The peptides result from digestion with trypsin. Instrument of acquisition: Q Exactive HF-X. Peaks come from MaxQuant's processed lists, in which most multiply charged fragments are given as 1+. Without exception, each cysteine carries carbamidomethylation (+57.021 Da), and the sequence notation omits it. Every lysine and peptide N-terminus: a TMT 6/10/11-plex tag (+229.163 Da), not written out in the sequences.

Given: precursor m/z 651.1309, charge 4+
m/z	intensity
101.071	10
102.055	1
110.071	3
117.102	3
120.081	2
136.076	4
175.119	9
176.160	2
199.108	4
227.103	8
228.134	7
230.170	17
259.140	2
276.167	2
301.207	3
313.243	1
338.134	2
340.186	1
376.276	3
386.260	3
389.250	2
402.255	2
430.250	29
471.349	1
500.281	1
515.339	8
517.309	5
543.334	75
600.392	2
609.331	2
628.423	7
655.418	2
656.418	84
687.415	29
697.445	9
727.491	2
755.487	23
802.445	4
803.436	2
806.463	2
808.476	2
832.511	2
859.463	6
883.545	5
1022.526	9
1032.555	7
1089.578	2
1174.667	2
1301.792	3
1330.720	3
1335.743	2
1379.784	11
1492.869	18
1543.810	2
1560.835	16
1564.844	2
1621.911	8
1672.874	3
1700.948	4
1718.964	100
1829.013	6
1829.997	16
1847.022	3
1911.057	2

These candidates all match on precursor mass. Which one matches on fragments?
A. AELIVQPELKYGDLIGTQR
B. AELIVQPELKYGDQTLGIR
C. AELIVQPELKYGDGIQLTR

AELIVQPELKYGDGIQLTR, choice C.

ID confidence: 99%
Identified fragments: 175.12 y1, 276.17 y2, 389.25 y3, 517.31 y4, 687.42 y6, 802.45 y7, 859.46 y8, 1022.53 y9, 1379.78 y10, 1492.87 y11, 1621.91 y12, 1718.96 y13, 1847.02 y14, 301.21 b1, 430.25 b2, 543.33 b3, 656.42 b4, 755.49 b5, 883.55 b6, 259.14 y2-NH3, 500.28 y4-NH3, 1700.95 y13-H2O, 1829.01 y14-H2O, 1830.00 y14-NH3, 402.26 a2, 515.34 a3, 628.42 a4, 727.49 a5, 199.11 PE-CO internal, 227.10 PE internal, 228.13 VQ internal, 340.19 PEL internal, 471.35 LK internal, 600.39 ELK internal, 697.45 PELK internal, 101.07 immonium Q, 102.06 immonium E, 136.08 immonium Y, 230.17 cleaved tag